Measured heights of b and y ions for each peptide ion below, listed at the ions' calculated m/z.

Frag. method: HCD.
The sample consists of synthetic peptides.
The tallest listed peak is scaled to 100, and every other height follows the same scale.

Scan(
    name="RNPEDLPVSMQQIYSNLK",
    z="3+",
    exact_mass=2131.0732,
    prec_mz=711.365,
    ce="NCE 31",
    peaks=[(147.113, 13, "y1"), (249.127, 1, "b4²⁺"), (260.197, 6, "y2"), (271.151, 3, "b2"), (306.640, 2, "b5²⁺"), (363.182, 8, "b6²⁺"), (374.240, 7, "y3"), (411.709, 13, "b7²⁺"), (461.272, 20, "y4"), (497.247, 3, "b4"), (504.759, 6, "b9²⁺"), (570.279, 2, "b10²⁺"), (606.308, 2, "y10²⁺"), (612.274, 49, "b5"), (624.335, 39, "y5"), (634.309, 1, "b11²⁺"), (698.338, 7, "b12²⁺"), (704.369, 5, "y12²⁺"), (725.358, 100, "b6"), (737.419, 24, "y6"), (754.880, 2, "b13²⁺"), (822.410, 2, "b7"), (865.478, 22, "y7"), (921.479, 27, "b8"), (988.493, 1, "y17²⁺"), (993.536, 16, "y8"), (1008.511, 18, "b9"), (1124.577, 7, "y9"), (1139.551, 9, "b10"), (1211.609, 16, "y10"), (1267.610, 5, "b11"), (1310.677, 2, "y11"), (1407.730, 2, "y12")]
)

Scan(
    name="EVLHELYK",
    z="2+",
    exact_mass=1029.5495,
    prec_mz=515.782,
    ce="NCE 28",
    peaks=[(147.113, 46, "y1"), (229.118, 50, "b2"), (310.176, 27, "y2"), (342.202, 4, "b3"), (345.184, 43, "y5²⁺"), (401.727, 76, "y6²⁺"), (423.260, 16, "y3"), (451.261, 27, "y7²⁺"), (479.261, 9, "b4"), (552.303, 42, "y4"), (608.304, 13, "b5"), (689.362, 80, "y5"), (721.388, 23, "b6"), (802.446, 100, "y6"), (884.451, 21, "b7"), (901.514, 4, "y7")]
)

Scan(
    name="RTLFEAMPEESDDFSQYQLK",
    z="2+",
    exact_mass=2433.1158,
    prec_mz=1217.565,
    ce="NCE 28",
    peaks=[(260.197, 18, "y2"), (388.255, 15, "y3"), (551.319, 26, "y4"), (647.351, 19, "b5"), (718.388, 23, "b6"), (766.409, 16, "y6"), (849.429, 100, "b7"), (913.478, 38, "y7"), (1023.941, 10, "b17²⁺"), (1028.505, 23, "y8"), (1075.524, 10, "b9"), (1087.970, 7, "b18²⁺"), (1144.512, 6, "b19²⁺"), (1406.626, 20, "b12")]
)